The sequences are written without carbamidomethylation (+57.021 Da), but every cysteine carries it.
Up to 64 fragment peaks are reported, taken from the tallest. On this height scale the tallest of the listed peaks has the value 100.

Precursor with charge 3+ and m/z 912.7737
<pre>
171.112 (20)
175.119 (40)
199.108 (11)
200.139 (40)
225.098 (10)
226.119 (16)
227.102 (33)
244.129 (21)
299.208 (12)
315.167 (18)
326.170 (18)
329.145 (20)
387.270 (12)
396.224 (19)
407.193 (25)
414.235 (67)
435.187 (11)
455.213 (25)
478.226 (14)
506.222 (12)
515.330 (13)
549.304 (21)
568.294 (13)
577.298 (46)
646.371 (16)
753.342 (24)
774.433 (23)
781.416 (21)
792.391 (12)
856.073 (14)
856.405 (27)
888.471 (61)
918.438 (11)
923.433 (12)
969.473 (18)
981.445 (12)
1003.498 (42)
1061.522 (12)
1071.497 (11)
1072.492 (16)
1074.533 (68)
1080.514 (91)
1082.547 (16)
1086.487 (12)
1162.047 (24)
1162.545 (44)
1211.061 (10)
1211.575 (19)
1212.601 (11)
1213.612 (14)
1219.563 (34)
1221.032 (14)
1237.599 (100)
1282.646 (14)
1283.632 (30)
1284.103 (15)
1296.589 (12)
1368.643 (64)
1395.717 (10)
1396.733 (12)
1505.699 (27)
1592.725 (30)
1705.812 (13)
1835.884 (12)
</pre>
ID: VAKDYPEVELSHMYADNGAMQLVR
How sure: very strong, 99%
Could also be: n/a
Modifications: none; Calculated monoisotopic mass: 2735.3047 Da; Error: -2.0 ppm; Explained intensity: 75%; Bonds covered: 17 of 23; Protein match: 3-isopropylmalate dehydrogenase (leuB, Q5LWZ5); Residues: 209-232; Species: Ruegeria pomeroyi; Precursor neutral mass: 2735.299 Da; Residues whose order the peaks leave open: V1-A2, P6-E9, G18-A19, L22-V23
Annotated peaks: {"175.119": "y1", "387.270": "y3", "515.330": "y4", "646.371": "y5", "774.433": "y7", "888.471": "y8", "1003.498": "y9", "1074.533": "y10", "1237.599": "y11", "1368.643": "y12", "1505.699": "y13", "1592.725": "y14", "1705.812": "y15", "1080.514": "y19 2+", "1162.047": "y20 2+", "1219.563": "y21 2+", "856.073": "y22 3+", "171.112": "b2", "299.208": "b3", "414.235": "b4", "577.298": "b5", "396.224": "b4-H2O", "199.108": "b4-NH3 2+", "1213.612": "b11-H2O", "549.304": "a5", "200.139": "internal AK", "225.098": "internal SH", "227.102": "internal PE", "244.129": "internal KD", "315.167": "internal AKD", "326.170": "internal PEV", "407.193": "internal KDY", "455.213": "internal PEVE", "478.226": "internal AKDY", "568.294": "internal PEVEL", "856.405": "y22 3+ iso1", "1162.545": "y20 2+ iso1"}

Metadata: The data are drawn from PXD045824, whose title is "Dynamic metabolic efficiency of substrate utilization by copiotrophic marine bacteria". Species listed for the study: Alteromonas macleodii and Ruegeria pomeroyi DSS-3. Sample details: strain: DSS-3; material: cells; medium: glucose + acetate. Proteins were digested with trypsin. The instrument in this experiment was Orbitrap Fusion.